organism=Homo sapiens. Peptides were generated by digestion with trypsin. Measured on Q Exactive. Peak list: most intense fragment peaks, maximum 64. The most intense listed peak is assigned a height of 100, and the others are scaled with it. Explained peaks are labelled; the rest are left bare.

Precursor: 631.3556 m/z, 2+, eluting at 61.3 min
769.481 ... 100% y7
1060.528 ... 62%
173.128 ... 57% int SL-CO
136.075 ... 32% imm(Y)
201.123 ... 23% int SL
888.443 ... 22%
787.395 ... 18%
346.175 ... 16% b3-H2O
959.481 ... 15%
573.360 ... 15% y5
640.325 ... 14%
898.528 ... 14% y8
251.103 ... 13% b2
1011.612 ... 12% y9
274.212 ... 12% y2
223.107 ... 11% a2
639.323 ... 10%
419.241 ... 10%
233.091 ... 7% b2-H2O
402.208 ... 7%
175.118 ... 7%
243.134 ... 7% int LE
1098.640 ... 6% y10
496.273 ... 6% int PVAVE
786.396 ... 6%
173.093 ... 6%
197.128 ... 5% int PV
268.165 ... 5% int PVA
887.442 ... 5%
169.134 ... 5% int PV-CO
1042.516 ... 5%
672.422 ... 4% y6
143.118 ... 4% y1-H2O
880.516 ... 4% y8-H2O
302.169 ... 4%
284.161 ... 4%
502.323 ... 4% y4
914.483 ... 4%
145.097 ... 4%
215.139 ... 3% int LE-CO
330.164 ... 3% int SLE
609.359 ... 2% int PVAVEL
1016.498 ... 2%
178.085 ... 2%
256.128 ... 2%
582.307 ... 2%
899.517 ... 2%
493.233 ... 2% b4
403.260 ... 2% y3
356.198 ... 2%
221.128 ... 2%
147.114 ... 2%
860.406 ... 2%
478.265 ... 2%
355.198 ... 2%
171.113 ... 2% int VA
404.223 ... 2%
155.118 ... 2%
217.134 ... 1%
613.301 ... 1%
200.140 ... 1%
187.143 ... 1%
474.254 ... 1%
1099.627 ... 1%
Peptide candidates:
#1 YSLEPVAVELK(me) (0.85)
Modifications: methylation on K11; From protein: Phosphoglycerate kinase 1 (PGK1, P00558); Position in protein: 76-86; Taxon: Homo sapiens; Neutral mass: 1260.697 Da